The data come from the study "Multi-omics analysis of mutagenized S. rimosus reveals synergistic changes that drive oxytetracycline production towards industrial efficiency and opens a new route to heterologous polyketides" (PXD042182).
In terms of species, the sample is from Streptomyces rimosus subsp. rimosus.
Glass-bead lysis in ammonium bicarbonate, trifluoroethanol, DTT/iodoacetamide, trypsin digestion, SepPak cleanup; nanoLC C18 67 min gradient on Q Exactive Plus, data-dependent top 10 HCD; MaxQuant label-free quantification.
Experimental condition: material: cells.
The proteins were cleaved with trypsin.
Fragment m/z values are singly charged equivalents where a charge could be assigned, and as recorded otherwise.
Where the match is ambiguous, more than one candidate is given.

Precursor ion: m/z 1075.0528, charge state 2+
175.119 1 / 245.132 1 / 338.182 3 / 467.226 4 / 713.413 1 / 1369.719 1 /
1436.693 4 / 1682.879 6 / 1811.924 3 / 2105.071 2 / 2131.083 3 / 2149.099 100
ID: MLIAQRPSLTEEVVDEYR
Estimated probability: 90%
Molecular formula: C93H153N25O31S | Theoretical neutral mass: 2148.0885 Da | Species: Streptomyces rimosus | Neutral mass: 2148.091 Da
Peaks accounted for: 2149.099 parent, 1682.879 b15, 1436.693 y12, 467.226 y3, 338.182 y2, 1811.924 b16, 175.119 y1, 713.413 b6, 1369.719 b12, 245.132 b2